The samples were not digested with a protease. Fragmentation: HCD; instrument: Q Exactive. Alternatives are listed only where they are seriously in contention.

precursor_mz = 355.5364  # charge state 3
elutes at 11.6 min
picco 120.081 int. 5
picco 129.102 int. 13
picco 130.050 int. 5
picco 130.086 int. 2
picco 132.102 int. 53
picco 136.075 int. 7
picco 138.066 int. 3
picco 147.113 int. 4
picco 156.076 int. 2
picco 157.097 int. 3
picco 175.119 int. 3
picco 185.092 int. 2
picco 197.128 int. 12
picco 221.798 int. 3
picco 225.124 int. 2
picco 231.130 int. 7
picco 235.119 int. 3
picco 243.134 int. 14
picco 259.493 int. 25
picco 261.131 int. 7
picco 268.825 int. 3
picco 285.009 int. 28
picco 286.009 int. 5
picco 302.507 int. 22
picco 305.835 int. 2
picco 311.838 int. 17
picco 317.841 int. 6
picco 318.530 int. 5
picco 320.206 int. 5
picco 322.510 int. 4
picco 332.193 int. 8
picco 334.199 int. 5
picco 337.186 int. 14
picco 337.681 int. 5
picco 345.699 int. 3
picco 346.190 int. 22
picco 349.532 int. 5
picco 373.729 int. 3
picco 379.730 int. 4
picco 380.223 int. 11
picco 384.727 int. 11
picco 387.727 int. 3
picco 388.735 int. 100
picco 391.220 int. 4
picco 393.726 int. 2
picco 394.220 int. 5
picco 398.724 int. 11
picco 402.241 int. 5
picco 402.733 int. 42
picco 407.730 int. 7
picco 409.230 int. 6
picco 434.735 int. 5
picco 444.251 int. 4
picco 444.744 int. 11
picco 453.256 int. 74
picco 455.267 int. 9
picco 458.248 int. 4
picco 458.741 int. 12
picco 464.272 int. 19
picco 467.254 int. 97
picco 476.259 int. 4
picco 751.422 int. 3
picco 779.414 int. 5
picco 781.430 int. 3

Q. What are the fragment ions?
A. y1 at 132.10, b2 at 235.12, y2-18 at 243.13, b6-18^2 at 337.19, b6-17^2 at 337.68, b6^2 at 346.19, precursor-18^3 at 349.53, b3 at 391.22, b7-18^2 at 393.73, b7-17^2 at 394.22, b7^2 at 402.73, y8-18^2 at 455.27, b8-18^2 at 458.25, b8-17^2 at 458.74, y8^2 at 464.27, b8^2 at 467.25

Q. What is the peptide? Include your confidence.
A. HPRRGSLEL - firm, 99%

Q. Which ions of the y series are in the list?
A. y1 and y8.

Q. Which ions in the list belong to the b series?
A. b2, b3, b6, b7 and b8.

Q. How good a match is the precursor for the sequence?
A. Expected m/z 355.5368; deviation -1.2 ppm.